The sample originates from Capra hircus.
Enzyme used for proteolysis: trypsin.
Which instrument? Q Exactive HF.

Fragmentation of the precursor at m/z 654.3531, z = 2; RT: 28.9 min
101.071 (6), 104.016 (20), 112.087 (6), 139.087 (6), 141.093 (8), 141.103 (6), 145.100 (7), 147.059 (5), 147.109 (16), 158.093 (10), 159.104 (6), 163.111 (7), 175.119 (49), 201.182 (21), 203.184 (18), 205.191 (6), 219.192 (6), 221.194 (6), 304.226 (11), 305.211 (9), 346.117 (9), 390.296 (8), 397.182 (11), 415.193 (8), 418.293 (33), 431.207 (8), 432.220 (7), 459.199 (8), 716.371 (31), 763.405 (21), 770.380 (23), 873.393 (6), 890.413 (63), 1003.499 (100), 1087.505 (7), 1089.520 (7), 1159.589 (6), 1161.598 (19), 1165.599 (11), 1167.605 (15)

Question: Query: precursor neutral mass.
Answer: Taking the proton mass 1.00728 off the m/z and then multiplying by 2 gives 1306.692 Da.

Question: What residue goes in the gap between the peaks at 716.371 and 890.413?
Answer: Spacing 174.042 -> cysteine (C) with propionamide, residue mass 174.046.

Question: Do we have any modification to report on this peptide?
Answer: Yes, as follows: an iTRAQ 8-plex tag on the N-terminus and propionamide on C2.

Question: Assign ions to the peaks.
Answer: {"y1+": 175.119, "y3+": 432.220, "y7+": 716.371, "y8+": 890.413, "b1+": 418.293, "b5+": 763.405, "y1-NH3+": 158.093, "y3-NH3+": 415.193, "y8-NH3+": 873.393, "a1+": 390.296, "C[Propionamide]GGG internal": 346.117, "Q immonium": 101.071, "R-NH3 immonium": 112.087, "tag ion": 305.211}

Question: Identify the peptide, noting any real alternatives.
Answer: [iTRAQ8plex]-LC[Propionamide]GGGIQER
How sure: probable, 90%

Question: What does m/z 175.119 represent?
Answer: The ion y1+ gives the peak at m/z 175.119; it corresponds to the last residue (R), charge 1+.

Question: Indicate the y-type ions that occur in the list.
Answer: y1, y3, y7 and y8.